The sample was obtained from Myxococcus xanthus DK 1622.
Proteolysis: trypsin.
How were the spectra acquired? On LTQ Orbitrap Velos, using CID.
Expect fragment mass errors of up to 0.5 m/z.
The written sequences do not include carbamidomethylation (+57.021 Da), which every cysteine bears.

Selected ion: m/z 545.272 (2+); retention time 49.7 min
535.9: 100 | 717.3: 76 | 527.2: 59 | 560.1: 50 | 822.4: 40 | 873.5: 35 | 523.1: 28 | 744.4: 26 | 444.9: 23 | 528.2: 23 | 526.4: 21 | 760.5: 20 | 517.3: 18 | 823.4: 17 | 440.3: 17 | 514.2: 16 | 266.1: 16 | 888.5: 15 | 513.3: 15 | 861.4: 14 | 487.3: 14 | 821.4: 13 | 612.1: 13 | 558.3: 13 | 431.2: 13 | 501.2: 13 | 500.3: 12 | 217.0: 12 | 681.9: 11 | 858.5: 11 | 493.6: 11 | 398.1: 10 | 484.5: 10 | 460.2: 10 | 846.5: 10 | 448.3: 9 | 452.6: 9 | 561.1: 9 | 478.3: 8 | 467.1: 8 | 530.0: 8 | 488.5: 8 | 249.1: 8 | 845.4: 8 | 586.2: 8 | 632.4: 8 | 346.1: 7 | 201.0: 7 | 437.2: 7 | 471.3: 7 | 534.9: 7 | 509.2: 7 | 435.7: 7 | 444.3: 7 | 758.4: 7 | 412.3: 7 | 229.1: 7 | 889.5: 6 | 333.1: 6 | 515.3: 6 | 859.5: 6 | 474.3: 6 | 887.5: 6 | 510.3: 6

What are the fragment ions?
{"y4+": 487.3, "y5+ +A": 558.3, "y7+ +GE": 744.4, "y8+ +E": 873.5, "y8++": 437.2, "b2+ +TD": 217.0, "b3+ +E": 346.1, "b7+": 717.3, "b5-H2O+": 514.2, "prec-H2O++": 535.9, "b5-H2O+ isotope": 515.3}

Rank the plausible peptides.
TDEGEANLLK
Est. probability: 95%

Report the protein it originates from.
Methylenetetrahydrofolate reductase (metF, Q1D7X5), residues 23 to 32.

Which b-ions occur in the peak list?
b2, b3 and b7.

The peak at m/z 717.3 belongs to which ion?
m/z: 717.3 | Ion: b7+ | Description: the first 7 residues (TDEGEAN), charge 1+